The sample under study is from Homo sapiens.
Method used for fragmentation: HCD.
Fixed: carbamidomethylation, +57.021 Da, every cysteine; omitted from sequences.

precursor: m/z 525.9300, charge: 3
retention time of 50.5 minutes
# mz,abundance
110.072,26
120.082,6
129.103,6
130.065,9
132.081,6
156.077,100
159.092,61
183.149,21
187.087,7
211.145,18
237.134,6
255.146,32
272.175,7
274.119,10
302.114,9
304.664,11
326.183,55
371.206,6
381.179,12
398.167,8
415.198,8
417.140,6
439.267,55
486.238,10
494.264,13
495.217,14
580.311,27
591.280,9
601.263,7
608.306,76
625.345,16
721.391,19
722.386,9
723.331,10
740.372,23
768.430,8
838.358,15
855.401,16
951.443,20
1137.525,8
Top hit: LPPGENIDDWIAVH
Assignment confidence: very high
Modifications: none | Formula: C72H106N18O22 | Calculated mass: 1574.7729 Da | Mass error: -3.0 ppm | Cleavages seen: 10 of 13 | Precursor neutral mass: 1574.768 Da
Fragment ions: 156.08 -> y1 | 255.15 -> y2 | 326.18 -> y3 | 439.27 -> y4 | 625.35 -> y5 | 740.37 -> y6 | 855.40 -> y7 | 211.15 -> b2 | 494.26 -> b5 | 608.31 -> b6 | 721.39 -> b7 | 951.44 -> b9 | 1137.53 -> b10 | 237.13 -> y2-H2O | 591.28 -> b6-NH3 | 183.15 -> a2 | 580.31 -> a6 | 274.12 -> int(DW-CO) | 302.11 -> int(DW) | 371.21 -> int(WIA) | 381.18 -> int(PPGE) | 398.17 -> int(PGEN) | 415.20 -> int(DWI) | 417.14 -> int(DDW) | 486.24 -> int(DWIA) | 495.22 -> int(PPGEN) | 110.07 -> H immonium | 159.09 -> W immonium